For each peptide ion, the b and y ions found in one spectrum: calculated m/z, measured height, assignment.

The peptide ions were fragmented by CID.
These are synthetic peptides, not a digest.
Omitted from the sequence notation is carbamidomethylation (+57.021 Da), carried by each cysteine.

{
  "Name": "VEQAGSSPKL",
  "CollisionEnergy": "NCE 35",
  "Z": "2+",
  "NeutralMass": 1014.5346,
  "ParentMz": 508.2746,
  "mass": [229.118,260.197,357.250,394.219,428.214,442.727,444.282,458.740,485.235,531.314,572.267,588.335,659.299,756.352,787.431,884.447,916.473],
  "rel_int": [510,20,580,360,420,230,320,110,220,130,190,580,580,20,1000,120,70],
  "ann": ["b2","y2","y3","y8++","b4","b9++","y4","y9++","b5","y5","b6","y6","b7","b8","y8","b9","y9"]
}

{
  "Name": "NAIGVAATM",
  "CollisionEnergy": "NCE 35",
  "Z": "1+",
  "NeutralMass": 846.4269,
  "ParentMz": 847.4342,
  "mass": [299.171,356.193,393.180,455.261,492.249,526.298,549.270,597.336,662.354,698.383,733.391],
  "rel_int": [79,39,26,290,53,224,237,316,408,1000,26],
  "ann": ["b3","b4","y4","b5","y5","b6","y6","b7","y7","b8","y8"]
}

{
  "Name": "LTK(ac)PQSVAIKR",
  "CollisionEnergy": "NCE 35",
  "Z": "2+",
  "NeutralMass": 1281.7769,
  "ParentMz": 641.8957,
  "mass": [303.214,349.198,385.245,416.298,449.777,487.335,534.830,585.354,586.404,610.356,673.436,796.456,801.494,898.547,980.578,1068.652,1108.672],
  "rel_int": [20,10,50,20,40,60,390,110,30,30,40,10,30,1000,10,30,10],
  "ann": ["y2","b6++","b3","y3","y8++","y4","y9++","y10++","y5","b5","y6","b7","y7","y8","b9","y9","b10"]
}

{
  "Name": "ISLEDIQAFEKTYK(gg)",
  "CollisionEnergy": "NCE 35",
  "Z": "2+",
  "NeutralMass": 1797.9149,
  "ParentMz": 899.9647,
  "mass": [261.156,314.207,424.219,443.250,525.267,558.277,564.788,621.330,653.362,671.361,678.843,688.359,743.365,769.891,782.404,799.420,843.423,870.457,929.473,1000.510,1017.525,1128.568,1146.568,1241.652,1274.663,1356.679,1375.710,1485.722,1538.774,1598.806],
  "rel_int": [180,10,370,80,220,230,20,10,690,150,40,50,90,20,610,340,750,210,870,1000,130,630,170,300,110,250,370,70,640,10],
  "ann": ["y1","b3","y2","b4","y3","b5","y8++","y9++","y4","b6","y10++","b12++","y11++","b13++","y5","b7","y13++","b8","y6","y7","b9","y8","b10","y9","b11","y10","b12","y11","b13","y12"]
}